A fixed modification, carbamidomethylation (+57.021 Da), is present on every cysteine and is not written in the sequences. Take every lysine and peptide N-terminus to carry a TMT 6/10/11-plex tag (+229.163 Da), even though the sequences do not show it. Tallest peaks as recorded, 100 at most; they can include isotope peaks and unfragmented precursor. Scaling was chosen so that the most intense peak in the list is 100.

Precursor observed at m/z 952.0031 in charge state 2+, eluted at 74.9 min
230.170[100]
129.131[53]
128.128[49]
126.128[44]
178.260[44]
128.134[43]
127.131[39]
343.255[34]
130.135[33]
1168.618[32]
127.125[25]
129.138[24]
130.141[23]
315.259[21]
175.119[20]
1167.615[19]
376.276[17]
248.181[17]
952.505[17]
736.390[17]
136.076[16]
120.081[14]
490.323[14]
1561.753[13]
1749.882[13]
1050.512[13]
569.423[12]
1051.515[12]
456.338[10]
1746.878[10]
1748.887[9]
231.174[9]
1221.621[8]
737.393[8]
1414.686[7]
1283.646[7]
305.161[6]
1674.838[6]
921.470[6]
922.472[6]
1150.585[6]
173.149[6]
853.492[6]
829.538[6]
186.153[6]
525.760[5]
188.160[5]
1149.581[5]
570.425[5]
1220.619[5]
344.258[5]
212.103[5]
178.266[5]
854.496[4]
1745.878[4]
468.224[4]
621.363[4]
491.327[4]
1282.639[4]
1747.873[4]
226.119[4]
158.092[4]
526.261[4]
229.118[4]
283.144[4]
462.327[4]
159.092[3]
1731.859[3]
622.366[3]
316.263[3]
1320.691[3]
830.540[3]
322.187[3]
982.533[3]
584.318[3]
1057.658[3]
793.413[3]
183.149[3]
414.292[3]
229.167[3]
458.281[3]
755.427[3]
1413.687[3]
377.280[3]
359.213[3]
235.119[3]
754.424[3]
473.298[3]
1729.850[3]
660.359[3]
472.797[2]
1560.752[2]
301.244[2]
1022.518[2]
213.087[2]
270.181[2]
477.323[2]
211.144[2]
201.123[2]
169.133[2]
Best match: LFMDGQEVAVVYFR (confidence 99%)
Elemental formula: C86[13C]4H136N19[15N]O23S
Monoisotopic mass: 1901.9912 Da
Mass error: +0.2 ppm
Explained intensity: 68%
Cleavages seen: 12 of 13
From protein: Glutathione synthetase (Gss, G3HAP7)
Residues: 254-267
Precursor neutral mass: 1901.992 Da
Assignments: 175.119 = y1; 322.187 = y2; 584.318 = y4; 754.424 = y6; 853.492 = y7; 982.533 = y8; 1167.615 = y10; 1282.639 = y11; 1413.687 = y12; 1560.752 = y13; 343.255 = b1; 490.323 = b2; 621.363 = b3; 736.390 = b4; 793.413 = b5; 921.470 = b6; 1050.512 = b7; 1149.581 = b8; 1220.619 = b9; 158.092 = y1-NH3; 305.161 = y2-NH3; 468.224 = y3-NH3; 1150.585 = y10-NH3; 315.259 = a1; 462.327 = a2; 1022.518 = a7; 270.181 = VAV internal; 120.081 = imm(F); 136.076 = imm(Y); 230.170 = intact tag; 126.128 = tag reporter; 127.125 = tag reporter; 127.131 = tag reporter; 128.128 = tag reporter; 128.134 = tag reporter; 129.131 = tag reporter; 129.138 = tag reporter; 130.135 = tag reporter; 130.141 = tag reporter; 231.174 = intact tag iso1; 316.263 = a1 iso1; 344.258 = b1 iso1; 491.327 = b2 iso1; 622.366 = b3 iso1; 737.393 = b4 iso1; 854.496 = y7 iso1; 922.472 = b6 iso1; 1051.515 = b7 iso1

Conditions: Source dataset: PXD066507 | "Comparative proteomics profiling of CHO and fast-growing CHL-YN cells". Species sampled: Cricetulus griseus. Sample conditions: tmt channels: CHO-K1-IgG cells, CHL-YN-IgG cells, lung tissue (triplicates); fraction: 12. Proteins were digested with trypsin. Recorded with HCD fragmentation (instrument: Orbitrap Fusion Lumos).